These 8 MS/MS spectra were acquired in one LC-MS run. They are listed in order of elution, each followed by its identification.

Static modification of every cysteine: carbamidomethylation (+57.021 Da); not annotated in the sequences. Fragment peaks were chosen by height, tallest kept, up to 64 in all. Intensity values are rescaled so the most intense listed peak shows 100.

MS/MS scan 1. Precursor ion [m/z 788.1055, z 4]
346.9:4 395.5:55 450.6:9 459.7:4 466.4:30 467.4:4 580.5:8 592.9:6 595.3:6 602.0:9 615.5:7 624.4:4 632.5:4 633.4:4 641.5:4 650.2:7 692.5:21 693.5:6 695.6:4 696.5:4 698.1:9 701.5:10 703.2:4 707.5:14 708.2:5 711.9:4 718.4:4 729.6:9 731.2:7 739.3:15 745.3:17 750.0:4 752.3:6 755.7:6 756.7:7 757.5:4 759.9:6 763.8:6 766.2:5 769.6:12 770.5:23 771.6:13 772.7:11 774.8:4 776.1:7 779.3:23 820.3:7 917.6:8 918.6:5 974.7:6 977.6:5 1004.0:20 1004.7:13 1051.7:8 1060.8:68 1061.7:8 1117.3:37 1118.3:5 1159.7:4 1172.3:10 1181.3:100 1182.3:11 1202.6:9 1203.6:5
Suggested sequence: GSDTDSEHSAAGSPPCHSPELLQPPEPGHR 0.90
Cleavages seen: 9 of 29
Fragment annotation:
346.9 4 ?
395.5 55 y(7)²⁺
450.6 9 ?
459.7 4 ?
466.4 30 y(4)
467.4 4 y(4) 13C
580.5 8 ?
592.9 6 ?
595.3 6 ?
602.0 9 b(13)²⁺
615.5 7 ?
624.4 4 ?
632.5 4 ?
633.4 4 ?
641.5 4 ?
650.2 7 ?
692.5 21 y(6)
693.5 6 y(6) 13C
695.6 4 ?
696.5 4 ?
698.1 9 y(19)³⁺
701.5 10 ?
703.2 4 ?
707.5 14 b(21)³⁺
708.2 5 ?
711.9 4 ?
718.4 4 ?
729.6 9 ?
731.2 7 ?
739.3 15 ?
745.3 17 b(22)³⁺
750.0 4 ?
752.3 6 ?
755.7 6 ?
756.7 7 ?
757.5 4 ?
759.9 6 ?
763.8 6 ?
766.2 5 ?
769.6 12 ?
770.5 23 ?
771.6 13 ?
772.7 11 ?
774.8 4 ?
776.1 7 ?
779.3 23 b(16)²⁺
820.3 7 ?
917.6 8 y(8)
918.6 5 y(8) 13C
974.7 6 y(17)²⁺
977.6 5 ?
1004.0 20 b(20)²⁺
1004.7 13 ?
1051.7 8 ?
1060.8 68 b(21)²⁺
1061.7 8 ?
1117.3 37 b(22)²⁺
1118.3 5 ?
1159.7 4 ?
1172.3 10 b(23)-H2O²⁺
1181.3 100 b(23)²⁺
1182.3 11 ?
1202.6 9 b(13)
1203.6 5 b(13) 13C

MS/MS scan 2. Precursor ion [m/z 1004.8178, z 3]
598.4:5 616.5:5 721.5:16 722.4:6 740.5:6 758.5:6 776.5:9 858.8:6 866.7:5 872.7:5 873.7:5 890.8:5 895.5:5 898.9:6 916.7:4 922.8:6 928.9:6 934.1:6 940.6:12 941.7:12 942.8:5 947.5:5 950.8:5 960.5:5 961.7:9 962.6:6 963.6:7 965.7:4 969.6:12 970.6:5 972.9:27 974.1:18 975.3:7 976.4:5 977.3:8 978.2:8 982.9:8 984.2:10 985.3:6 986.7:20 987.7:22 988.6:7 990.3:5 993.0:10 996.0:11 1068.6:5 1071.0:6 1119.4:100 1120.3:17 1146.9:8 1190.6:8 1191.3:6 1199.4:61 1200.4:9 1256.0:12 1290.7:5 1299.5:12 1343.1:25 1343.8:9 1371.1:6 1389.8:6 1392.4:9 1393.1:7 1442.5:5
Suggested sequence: TQVSSLCPEPPEAGVSHLCLEPPNTHR 0.90
Cleavages seen: 7 of 26
Fragment annotation:
598.4 5 b(6)-H2O
616.5 5 b(6)
721.5 16 y(6)
722.4 6 y(6) 13C
740.5 6 ?
758.5 6 ?
776.5 9 b(7)
858.8 6 ?
866.7 5 ?
872.7 5 ?
873.7 5 ?
890.8 5 ?
895.5 5 ?
898.9 6 ?
916.7 4 ?
922.8 6 ?
928.9 6 ?
934.1 6 ?
940.6 12 ?
941.7 12 ?
942.8 5 ?
947.5 5 ?
950.8 5 ?
960.5 5 ?
961.7 9 ?
962.6 6 ?
963.6 7 y(8)
965.7 4 ?
969.6 12 ?
970.6 5 ?
972.9 27 ?
974.1 18 ?
975.3 7 ?
976.4 5 ?
977.3 8 ?
978.2 8 ?
982.9 8 ?
984.2 10 ?
985.3 6 ?
986.7 20 ?
987.7 22 ?
988.6 7 ?
990.3 5 ?
993.0 10 ?
996.0 11 ?
1068.6 5 ?
1071.0 6 ?
1119.4 100 y(20)²⁺
1120.3 17 ?
1146.9 8 ?
1190.6 8 ?
1191.3 6 ?
1199.4 61 y(21)²⁺
1200.4 9 ?
1256.0 12 y(22)²⁺
1290.7 5 ?
1299.5 12 y(23)²⁺
1343.1 25 ?
1343.8 9 ?
1371.1 6 ?
1389.8 6 ?
1392.4 9 y(25)²⁺
1393.1 7 ?
1442.5 5 ?

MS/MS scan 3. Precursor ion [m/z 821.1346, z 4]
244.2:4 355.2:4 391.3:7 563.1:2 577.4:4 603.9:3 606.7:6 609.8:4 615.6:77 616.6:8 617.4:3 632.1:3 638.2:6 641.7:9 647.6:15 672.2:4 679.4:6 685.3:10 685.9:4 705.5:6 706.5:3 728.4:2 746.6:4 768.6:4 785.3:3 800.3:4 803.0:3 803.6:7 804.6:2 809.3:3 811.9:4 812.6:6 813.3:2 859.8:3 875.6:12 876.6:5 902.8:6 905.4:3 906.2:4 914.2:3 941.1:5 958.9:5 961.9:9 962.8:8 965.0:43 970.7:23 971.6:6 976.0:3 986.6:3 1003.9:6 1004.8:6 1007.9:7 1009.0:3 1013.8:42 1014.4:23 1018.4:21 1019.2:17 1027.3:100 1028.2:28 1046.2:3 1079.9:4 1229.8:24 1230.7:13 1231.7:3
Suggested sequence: QEAADGHPAM(ox)SSHFTQDLLPEQGIQDAFPK 0.90
Cleavages seen: 8 of 29
Fragment annotation:
244.2 4 y(2)
355.2 4 ?
391.3 7 y(3)
563.1 2 ?
577.4 4 y(5)
603.9 3 ?
606.7 6 ?
609.8 4 ?
615.6 77 y(11)²⁺
616.6 8 ?
617.4 3 ?
632.1 3 ?
638.2 6 ?
641.7 9 ?
647.6 15 b(18)³⁺
672.2 4 ?
679.4 6 ?
685.3 10 b(19)³⁺
685.9 4 ?
705.5 6 y(6)
706.5 3 y(6) 13C
728.4 2 ?
746.6 4 ?
768.6 4 ?
785.3 3 ?
800.3 4 ?
803.0 3 ?
803.6 7 ?
804.6 2 ?
809.3 3 ?
811.9 4 ?
812.6 6 ?
813.3 2 ?
859.8 3 ?
875.6 12 y(8)
876.6 5 y(8) 13C
902.8 6 ?
905.4 3 ?
906.2 4 ?
914.2 3 b(17)²⁺
941.1 5 ?
958.9 5 ?
961.9 9 y(26)³⁺ or b(18)-H2O²⁺
962.8 8 ?
965.0 43 ?
970.7 23 b(18)²⁺
971.6 6 ?
976.0 3 ?
986.6 3 y(9)-NH3
1003.9 6 ?
1004.8 6 ?
1007.9 7 ?
1009.0 3 ?
1013.8 42 b(28)³⁺
1014.4 23 ?
1018.4 21 ?
1019.2 17 ?
1027.3 100 b(19)²⁺
1028.2 28 ?
1046.2 3 ?
1079.9 4 ?
1229.8 24 y(11)
1230.7 13 y(11) 13C
1231.7 3 ?

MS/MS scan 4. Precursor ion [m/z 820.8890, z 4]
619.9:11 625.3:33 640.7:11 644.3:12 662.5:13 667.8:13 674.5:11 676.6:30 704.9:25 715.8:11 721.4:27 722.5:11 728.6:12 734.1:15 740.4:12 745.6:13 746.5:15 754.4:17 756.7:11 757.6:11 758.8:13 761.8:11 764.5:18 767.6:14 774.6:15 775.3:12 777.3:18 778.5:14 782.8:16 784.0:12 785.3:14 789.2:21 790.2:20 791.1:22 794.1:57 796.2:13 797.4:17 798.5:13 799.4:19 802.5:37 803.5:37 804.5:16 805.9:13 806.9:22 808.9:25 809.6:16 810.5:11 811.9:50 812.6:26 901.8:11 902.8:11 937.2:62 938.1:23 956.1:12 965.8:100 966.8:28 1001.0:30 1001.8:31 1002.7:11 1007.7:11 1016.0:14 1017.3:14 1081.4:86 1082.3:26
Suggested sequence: VVHELPACTLCAGPLEDAVTIPCGHTFCR 0.90
Cleavages seen: 5 of 28
Fragment annotation:
619.9 11 ?
625.3 33 y(16)³⁺ or y(10)²⁺
640.7 11 ?
644.3 12 ?
662.5 13 ?
667.8 13 ?
674.5 11 ?
676.6 30 b(12)²⁺
704.9 25 ?
715.8 11 ?
721.4 27 ?
722.5 11 ?
728.6 12 ?
734.1 15 ?
740.4 12 ?
745.6 13 ?
746.5 15 b(7)
754.4 17 ?
756.7 11 ?
757.6 11 ?
758.8 13 ?
761.8 11 ?
764.5 18 ?
767.6 14 ?
774.6 15 ?
775.3 12 ?
777.3 18 y(6)
778.5 14 ?
782.8 16 ?
784.0 12 ?
785.3 14 ?
789.2 21 ?
790.2 20 ?
791.1 22 ?
794.1 57 ?
796.2 13 ?
797.4 17 ?
798.5 13 ?
799.4 19 ?
802.5 37 ?
803.5 37 ?
804.5 16 ?
805.9 13 ?
806.9 22 ?
808.9 25 ?
809.6 16 ?
810.5 11 ?
811.9 50 ?
812.6 26 ?
901.8 11 ?
902.8 11 ?
937.2 62 y(16)²⁺ or y(7)
938.1 23 ?
956.1 12 ?
965.8 100 y(17)²⁺
966.8 28 ?
1001.0 30 y(18)²⁺
1001.8 31 ?
1002.7 11 ?
1007.7 11 ?
1016.0 14 ?
1017.3 14 ?
1081.4 86 y(19)²⁺
1082.3 26 ?

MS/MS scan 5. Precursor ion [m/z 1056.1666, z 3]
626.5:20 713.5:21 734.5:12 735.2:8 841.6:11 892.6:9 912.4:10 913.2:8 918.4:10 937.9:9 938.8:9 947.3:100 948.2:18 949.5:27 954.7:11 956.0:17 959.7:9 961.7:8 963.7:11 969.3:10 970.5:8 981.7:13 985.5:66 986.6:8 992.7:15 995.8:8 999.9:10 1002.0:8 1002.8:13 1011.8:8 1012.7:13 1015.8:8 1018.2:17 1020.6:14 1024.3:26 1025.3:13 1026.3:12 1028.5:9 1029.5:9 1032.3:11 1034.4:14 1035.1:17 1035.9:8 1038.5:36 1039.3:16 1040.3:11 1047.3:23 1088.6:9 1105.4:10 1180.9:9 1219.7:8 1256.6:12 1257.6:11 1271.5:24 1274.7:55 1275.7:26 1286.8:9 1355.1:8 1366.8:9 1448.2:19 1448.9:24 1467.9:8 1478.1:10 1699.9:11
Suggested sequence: GESSVQNEQEGEPSLQSPSLELQSPAWPR 0.90
Cleavages seen: 11 of 28
Fragment annotation:
626.5 20 y(5)
713.5 21 y(6)
734.5 12 y(13)²⁺
735.2 8 ?
841.6 11 y(7)
892.6 9 ?
912.4 10 ?
913.2 8 ?
918.4 10 ?
937.9 9 ?
938.8 9 ?
947.3 100 y(17)²⁺
948.2 18 ?
949.5 27 ?
954.7 11 y(8)
956.0 17 ?
959.7 9 b(9)
961.7 8 ?
963.7 11 ?
969.3 10 ?
970.5 8 ?
981.7 13 ?
985.5 66 b(19)²⁺
986.6 8 ?
992.7 15 ?
995.8 8 ?
999.9 10 ?
1002.0 8 ?
1002.8 13 ?
1011.8 8 y(18)²⁺
1012.7 13 ?
1015.8 8 ?
1018.2 17 ?
1020.6 14 ?
1024.3 26 ?
1025.3 13 ?
1026.3 12 ?
1028.5 9 ?
1029.5 9 ?
1032.3 11 ?
1034.4 14 ?
1035.1 17 ?
1035.9 8 ?
1038.5 36 ?
1039.3 16 ?
1040.3 11 ?
1047.3 23 ?
1088.6 9 b(10)
1105.4 10 ?
1180.9 9 ?
1219.7 8 ?
1256.6 12 b(12)-H2O
1257.6 11 ?
1271.5 24 b(24)²⁺
1274.7 55 b(12)
1275.7 26 b(12) 13C
1286.8 9 ?
1355.1 8 ?
1366.8 9 ?
1448.2 19 b(27)²⁺
1448.9 24 ?
1467.9 8 y(13)
1478.1 10 ?
1699.9 11 b(16)

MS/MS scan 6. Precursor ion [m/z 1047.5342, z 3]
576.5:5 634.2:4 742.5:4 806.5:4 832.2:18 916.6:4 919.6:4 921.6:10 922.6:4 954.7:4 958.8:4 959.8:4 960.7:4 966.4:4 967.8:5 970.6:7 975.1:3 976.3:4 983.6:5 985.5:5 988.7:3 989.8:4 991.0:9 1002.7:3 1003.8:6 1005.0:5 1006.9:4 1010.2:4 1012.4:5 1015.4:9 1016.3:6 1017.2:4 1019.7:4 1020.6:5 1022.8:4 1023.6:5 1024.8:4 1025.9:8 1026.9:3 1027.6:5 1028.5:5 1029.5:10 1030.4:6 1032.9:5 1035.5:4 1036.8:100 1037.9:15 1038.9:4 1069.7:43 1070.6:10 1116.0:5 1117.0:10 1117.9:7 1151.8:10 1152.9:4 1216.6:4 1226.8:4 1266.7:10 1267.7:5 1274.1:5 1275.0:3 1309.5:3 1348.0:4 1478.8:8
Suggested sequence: SPEVVVDDEVPGPSAPWIDPSPQPQSLGLK 0.90
Cleavages seen: 8 of 29
Fragment annotation:
576.5 5 ?
634.2 4 ?
742.5 4 y(7)
806.5 4 ?
832.2 18 y(15)²⁺
916.6 4 ?
919.6 4 ?
921.6 10 ?
922.6 4 ?
954.7 4 ?
958.8 4 ?
959.8 4 y(18)²⁺
960.7 4 ?
966.4 4 ?
967.8 5 y(9)
970.6 7 b(9)
975.1 3 ?
976.3 4 ?
983.6 5 ?
985.5 5 ?
988.7 3 ?
989.8 4 ?
991.0 9 ?
1002.7 3 ?
1003.8 6 ?
1005.0 5 ?
1006.9 4 ?
1010.2 4 ?
1012.4 5 ?
1015.4 9 ?
1016.3 6 ?
1017.2 4 ?
1019.7 4 ?
1020.6 5 ?
1022.8 4 ?
1023.6 5 ?
1024.8 4 ?
1025.9 8 ?
1026.9 3 ?
1027.6 5 ?
1028.5 5 ?
1029.5 10 ?
1030.4 6 ?
1032.9 5 ?
1035.5 4 ?
1036.8 100 y(20)²⁺
1037.9 15 ?
1038.9 4 ?
1069.7 43 b(10)
1070.6 10 b(10) 13C
1116.0 5 ?
1117.0 10 ?
1117.9 7 ?
1151.8 10 y(11)
1152.9 4 y(11) 13C
1216.6 4 ?
1226.8 4 ?
1266.7 10 y(12)
1267.7 5 y(12) 13C
1274.1 5 ?
1275.0 3 ?
1309.5 3 ?
1348.0 4 ?
1478.8 8 ?

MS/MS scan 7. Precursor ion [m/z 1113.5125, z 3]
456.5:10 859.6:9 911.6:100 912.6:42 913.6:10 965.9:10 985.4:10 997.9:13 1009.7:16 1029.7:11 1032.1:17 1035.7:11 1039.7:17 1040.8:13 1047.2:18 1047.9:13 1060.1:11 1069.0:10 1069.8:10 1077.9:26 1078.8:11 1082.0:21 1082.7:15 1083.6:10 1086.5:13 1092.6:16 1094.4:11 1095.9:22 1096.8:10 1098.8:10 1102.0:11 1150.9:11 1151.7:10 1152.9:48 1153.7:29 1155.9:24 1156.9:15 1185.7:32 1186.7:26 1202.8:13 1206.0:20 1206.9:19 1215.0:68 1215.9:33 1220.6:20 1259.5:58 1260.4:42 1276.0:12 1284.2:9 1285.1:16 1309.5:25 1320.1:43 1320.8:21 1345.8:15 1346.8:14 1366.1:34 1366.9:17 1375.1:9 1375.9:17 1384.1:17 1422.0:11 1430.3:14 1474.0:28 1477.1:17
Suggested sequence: MDFSQNVNVSSLSGHNYLCPNDWLLNEGK 0.90
Cleavages seen: 6 of 28
Fragment annotation:
456.5 10 ?
859.6 9 y(7) or b(16)²⁺
911.6 100 ?
912.6 42 ?
913.6 10 ?
965.9 10 y(16)²⁺
985.4 10 ?
997.9 13 b(18)²⁺
1009.7 16 ?
1029.7 11 ?
1032.1 17 ?
1035.7 11 ?
1039.7 17 ?
1040.8 13 ?
1047.2 18 ?
1047.9 13 ?
1060.1 11 ?
1069.0 10 ?
1069.8 10 ?
1077.9 26 b(19)²⁺
1078.8 11 ?
1082.0 21 ?
1082.7 15 ?
1083.6 10 ?
1086.5 13 ?
1092.6 16 ?
1094.4 11 ?
1095.9 22 ?
1096.8 10 ?
1098.8 10 ?
1102.0 11 ?
1150.9 11 ?
1151.7 10 ?
1152.9 48 y(20)²⁺
1153.7 29 ?
1155.9 24 ?
1156.9 15 ?
1185.7 32 y(10)
1186.7 26 y(10) 13C
1202.8 13 ?
1206.0 20 ?
1206.9 19 ?
1215.0 68 ?
1215.9 33 ?
1220.6 20 ?
1259.5 58 y(22)²⁺
1260.4 42 ?
1276.0 12 ?
1284.2 9 ?
1285.1 16 ?
1309.5 25 ?
1320.1 43 ?
1320.8 21 ?
1345.8 15 y(11)
1346.8 14 y(11) 13C
1366.1 34 y(24)²⁺
1366.9 17 ?
1375.1 9 ?
1375.9 17 ?
1384.1 17 ?
1422.0 11 ?
1430.3 14 ?
1474.0 28 ?
1477.1 17 ?

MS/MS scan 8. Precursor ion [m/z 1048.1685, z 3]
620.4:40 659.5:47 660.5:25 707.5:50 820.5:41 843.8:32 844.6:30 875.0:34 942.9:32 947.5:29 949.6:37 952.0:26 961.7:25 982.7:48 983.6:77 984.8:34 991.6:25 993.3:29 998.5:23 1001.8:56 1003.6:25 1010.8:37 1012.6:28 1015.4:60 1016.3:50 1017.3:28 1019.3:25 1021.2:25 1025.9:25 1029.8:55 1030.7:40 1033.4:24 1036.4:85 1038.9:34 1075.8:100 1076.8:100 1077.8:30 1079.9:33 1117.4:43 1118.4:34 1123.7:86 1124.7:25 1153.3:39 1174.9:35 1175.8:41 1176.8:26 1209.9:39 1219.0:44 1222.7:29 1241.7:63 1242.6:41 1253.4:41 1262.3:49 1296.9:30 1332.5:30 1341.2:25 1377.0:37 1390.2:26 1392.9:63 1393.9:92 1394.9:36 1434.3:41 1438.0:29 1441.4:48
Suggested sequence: FEIDTLFNLQHTGSESTVSSEISSAAESR 0.90
Cleavages seen: 11 of 28
Fragment annotation:
620.4 40 y(6)
659.5 47 ?
660.5 25 ?
707.5 50 y(7)
820.5 41 y(8)
843.8 32 ?
844.6 30 ?
875.0 34 ?
942.9 32 ?
947.5 29 ?
949.6 37 y(9)
952.0 26 b(17)-H2O²⁺
961.7 25 y(19)²⁺
982.7 48 ?
983.6 77 ?
984.8 34 ?
991.6 25 ?
993.3 29 ?
998.5 23 ?
1001.8 56 ?
1003.6 25 ?
1010.8 37 b(18)²⁺
1012.6 28 ?
1015.4 60 ?
1016.3 50 ?
1017.3 28 ?
1019.3 25 ?
1021.2 25 ?
1025.9 25 y(20)²⁺
1029.8 55 ?
1030.7 40 ?
1033.4 24 ?
1036.4 85 y(10)
1038.9 34 ?
1075.8 100 ?
1076.8 100 ?
1077.8 30 ?
1079.9 33 ?
1117.4 43 ?
1118.4 34 ?
1123.7 86 y(11)
1124.7 25 y(11) 13C
1153.3 39 ?
1174.9 35 ?
1175.8 41 ?
1176.8 26 ?
1209.9 39 ?
1219.0 44 b(22)²⁺
1222.7 29 y(12)
1241.7 63 ?
1242.6 41 ?
1253.4 41 ?
1262.3 49 b(23)²⁺
1296.9 30 ?
1332.5 30 b(25)-H2O²⁺
1341.2 25 b(25)²⁺
1377.0 37 b(26)²⁺ or y(26)²⁺
1390.2 26 ?
1392.9 63 ?
1393.9 92 ?
1394.9 36 ?
1434.3 41 ?
1438.0 29 ?
1441.4 48 b(27)²⁺

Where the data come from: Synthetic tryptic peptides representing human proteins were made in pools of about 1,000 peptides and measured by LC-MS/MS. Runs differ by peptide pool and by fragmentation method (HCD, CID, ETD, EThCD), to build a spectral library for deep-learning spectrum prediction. The sample: run type: standard; material: synthetic tryptic peptide pool. Acquisition: CID on Orbitrap Fusion ETD. Fragments were measured at unit resolution, so match them within 0.5 m/z. Material: synthetic peptides.